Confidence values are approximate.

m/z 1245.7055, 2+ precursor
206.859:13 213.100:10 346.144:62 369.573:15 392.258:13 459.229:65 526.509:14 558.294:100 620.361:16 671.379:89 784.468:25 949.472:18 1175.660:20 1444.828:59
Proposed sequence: (+27.99)-M(+15.99)LGLVLLYVGIVLISNGIC(+57.02)GLTK
ID confidence: 40%
Next best: something else [60%]
Fragment ions: 346.144 (b3), 459.229 (b4), 558.294 (b5), 671.379 (b6), 784.468 (b7), 949.472 (y9), 1175.660 (y11), 1444.828 (y14)

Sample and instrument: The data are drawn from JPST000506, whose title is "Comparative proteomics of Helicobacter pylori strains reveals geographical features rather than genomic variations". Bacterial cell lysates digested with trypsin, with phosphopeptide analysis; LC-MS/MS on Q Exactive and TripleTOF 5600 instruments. Experimental condition: organism: Helicobacter pylori. Digestion: trypsin.